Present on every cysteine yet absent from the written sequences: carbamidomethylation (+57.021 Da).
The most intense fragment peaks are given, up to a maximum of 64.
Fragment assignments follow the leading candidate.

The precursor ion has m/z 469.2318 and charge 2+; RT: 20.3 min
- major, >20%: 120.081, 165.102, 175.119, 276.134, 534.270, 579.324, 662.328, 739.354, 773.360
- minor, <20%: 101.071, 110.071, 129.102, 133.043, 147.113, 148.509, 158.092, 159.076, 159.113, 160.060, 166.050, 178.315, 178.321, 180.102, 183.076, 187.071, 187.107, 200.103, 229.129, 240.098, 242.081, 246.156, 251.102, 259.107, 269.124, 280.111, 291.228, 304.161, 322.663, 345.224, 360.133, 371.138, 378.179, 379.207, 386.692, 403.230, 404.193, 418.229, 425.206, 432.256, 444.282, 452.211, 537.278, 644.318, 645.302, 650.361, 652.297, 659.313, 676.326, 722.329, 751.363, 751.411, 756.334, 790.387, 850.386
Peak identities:
* 101.071 = immonium Q
* 120.081 = immonium F
* 158.092 = y1-NH3
* 175.119 = y1
* 259.107 = b2-NH3
* 276.134 = b2
* 304.161 = y2
* 322.663 = y5-H2O²⁺
* 386.692 = y6-H2O²⁺
* 403.230 = y3
* 404.193 = b3
* 534.270 = y4
* 644.318 = y5-H2O
* 645.302 = y5-NH3
* 662.328 = y5
* 773.360 = y6-NH3
* 790.387 = y6
Candidates, best first:
1) FQQMVER	99%
PTMs: none
Elemental formula: C40H64N12O12S
Calculated mass: 936.4487 Da
Intensity explained: 52%
Precursor neutral mass: 936.449 Da
Residues whose order the peaks leave open: none
Probably mixed in: AQCFSVAR (2+, m/z 469.73): b2 200.103, y2 246.156, y3 345.224, b3 360.133, y4 432.256, y5 579.324, y6 739.354

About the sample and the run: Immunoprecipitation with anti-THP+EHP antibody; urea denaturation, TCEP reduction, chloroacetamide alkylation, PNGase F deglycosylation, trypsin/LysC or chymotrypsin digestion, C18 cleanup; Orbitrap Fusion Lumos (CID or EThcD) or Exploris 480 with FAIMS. The sample: organism: Homo sapiens; method: Orbitrap Fusion Lumos, trypsin digest, EThcD. Digested with trypsin. Which fragmentation method? HCD.